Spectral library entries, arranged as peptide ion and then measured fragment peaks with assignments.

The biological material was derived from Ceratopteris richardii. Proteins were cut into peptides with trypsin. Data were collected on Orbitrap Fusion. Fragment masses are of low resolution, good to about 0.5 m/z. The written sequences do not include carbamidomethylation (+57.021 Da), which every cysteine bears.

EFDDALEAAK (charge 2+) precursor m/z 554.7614
289.2; 0.219 y3
371.1; 0.101
411.1; 0.645
411.8; 0.490
418.3; 0.491 y4
444.6; 0.138
453.9; 0.261
455.2; 0.179
464.2; 0.114
482.2; 0.420
489.2; 0.345 b4-H2O
490.2; 0.214
491.0; 0.102
496.4; 0.101
497.0; 0.104
500.2; 0.304
519.2; 0.120
529.2; 0.132
531.3; 0.446 y5
532.4; 0.206 y5 isotope
534.0; 0.107
536.4; 0.396
537.2; 0.377
542.1; 0.288
543.1; 0.173
544.3; 0.143
545.5; 0.750 p-H2O^2
546.3; 0.433
547.9; 0.107
560.2; 0.162 b5-H2O
602.4; 0.162 y6
610.2; 1.000
673.2; 0.365 b6-H2O
674.1; 0.100 b6-H2O isotope
802.3; 0.252 b7-H2O
810.4; 0.258
832.4; 0.165 y8
873.3; 0.149 b8-H2O
909.4; 0.339
944.3; 0.231 b9-H2O
ID confidence: 99%

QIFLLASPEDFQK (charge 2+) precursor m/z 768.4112
485.2; 0.134 b4-NH3
537.2; 0.112 y4
598.4; 0.149 b5-NH3
599.3; 0.101
615.4; 0.117 b5
658.5; 0.068
663.4; 0.080
667.4; 0.067
668.3; 0.061
669.4; 0.182 b6-NH3
686.4; 0.181 b6
687.5; 0.134
705.7; 0.060
732.8; 0.078
741.9; 0.076
745.4; 0.062 y6-H2O
746.3; 0.079 y6-NH3
747.2; 0.076
750.5; 0.345
751.4; 0.207
752.2; 0.094
756.4; 0.202 b7-NH3
757.4; 0.106 b7-NH3 isotope
758.5; 0.117
759.7; 1.000 p-H2O^2
760.4; 0.262 p-NH3^2
850.4; 0.483 y7
851.4; 0.242 y7 isotope
852.4; 0.067
921.4; 0.456 y8
922.5; 0.311 y8 isotope
923.5; 0.136
1034.5; 0.167 y9
1035.5; 0.144
1036.4; 0.064
1147.6; 0.073 y10
1148.6; 0.076
1294.6; 0.082 y11
1295.6; 0.130
1296.7; 0.063
ID confidence: 99%

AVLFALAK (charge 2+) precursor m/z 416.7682
143.2; 0.106 a2
171.1; 0.200 b2
284.1; 0.076 b3
288.2; 0.047
300.1; 0.085
324.3; 0.080
331.5; 0.105
352.5; 0.055
371.1; 0.050
380.1; 0.047
381.2; 0.068
387.3; 0.073
389.3; 0.081
393.2; 0.065
397.2; 0.043
398.2; 0.112
399.2; 0.332
400.2; 0.062
402.2; 0.078 y4
403.0; 0.100
403.8; 0.115
405.0; 0.061
407.5; 0.281
408.2; 0.344 p-H2O^2
409.5; 0.144
410.3; 0.314
411.3; 0.042
447.1; 0.048
464.3; 0.057
482.4; 0.060
501.0; 0.096
510.0; 0.103
532.2; 0.045 y5-NH3
534.2; 0.161
549.3; 0.167 y5
550.3; 0.058 y5 isotope
615.3; 0.063 b6
647.3; 0.175
662.4; 1.000 y6
663.4; 0.344 y6 isotope
ID confidence: 99%